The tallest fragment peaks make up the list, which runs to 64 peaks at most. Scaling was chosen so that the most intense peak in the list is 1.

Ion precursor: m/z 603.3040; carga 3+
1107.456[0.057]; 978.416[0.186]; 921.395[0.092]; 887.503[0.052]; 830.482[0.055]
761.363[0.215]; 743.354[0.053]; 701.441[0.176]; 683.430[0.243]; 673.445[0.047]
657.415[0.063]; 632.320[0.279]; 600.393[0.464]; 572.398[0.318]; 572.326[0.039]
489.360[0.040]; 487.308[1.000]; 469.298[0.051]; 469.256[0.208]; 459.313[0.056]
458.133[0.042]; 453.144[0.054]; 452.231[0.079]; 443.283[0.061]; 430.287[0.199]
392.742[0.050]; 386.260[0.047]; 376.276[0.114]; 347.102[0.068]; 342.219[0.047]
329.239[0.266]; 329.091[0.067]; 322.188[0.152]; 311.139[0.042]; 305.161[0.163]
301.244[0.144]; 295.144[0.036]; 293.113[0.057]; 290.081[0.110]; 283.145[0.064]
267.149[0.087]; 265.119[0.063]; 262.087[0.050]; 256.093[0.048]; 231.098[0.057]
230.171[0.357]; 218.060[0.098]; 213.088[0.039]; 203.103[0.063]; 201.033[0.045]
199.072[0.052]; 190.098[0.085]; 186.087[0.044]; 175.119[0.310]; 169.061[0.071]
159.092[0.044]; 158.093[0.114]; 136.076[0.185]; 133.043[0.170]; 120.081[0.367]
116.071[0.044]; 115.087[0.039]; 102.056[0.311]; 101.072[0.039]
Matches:
1. [TMT6plex]-VTGLTEGC[Carbamidomethyl]EYFFR, probability 0.99
Mods: a TMT 6/10/11-plex tag on the N-terminus and carbamidomethylation on C8 | Chemical formula: C79[13C]4H123N18[15N]O24S | Explained intensity: 88% | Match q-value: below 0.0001 | Protein match: Titin (Ttn, A2ASS6) | Taxon: Mus musculus | Precursor neutral mass: 1806.890 Da | Residues whose order the peaks leave open: none
Peak labels:
487.31  b3+
600.39  b4+
120.08  imm. F
230.17  whole tag
572.40  a4+
102.06  imm. E
175.12  y1+
632.32  y4+
329.24  b1+
683.43  b5-H2O+
761.36  y5+
469.26  y3+
430.29  b2+
978.42  y7+
136.08  imm. Y
701.44  b5+
133.04  imm. C(cam)
305.16  y2-NH3+
322.19  y2+
301.24  a1+
158.09  y1-NH3+
290.08  internal C[Carbamidomethyl]E
218.06  internal GC[Carbamidomethyl]
921.40  y6+
267.15  internal FF-CO
452.23  y3-NH3+
347.10  internal EGC[Carbamidomethyl]
329.09  internal EGC[Carbamidomethyl]-H2O
283.15  internal YF-CO
265.12  internal EY-CO
203.10  internal TE-CO
293.11  internal EY
1107.46  y8+
231.10  internal TE
459.31  a3+
830.48  b6+
453.14  internal C[Carbamidomethyl]EY
743.35  y5-H2O+
887.50  b7+
469.30  b3-H2O+
262.09  internal C[Carbamidomethyl]E-CO
673.45  a5+
311.14  internal YF
213.09  internal TE-H2O
295.14  internal FF

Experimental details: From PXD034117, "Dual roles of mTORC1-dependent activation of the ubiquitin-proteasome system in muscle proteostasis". Source species: Mus musculus. Experimental condition: material: skeletal muscle. The sample was digested using trypsin. Analysis was carried out on Q Exactive HF.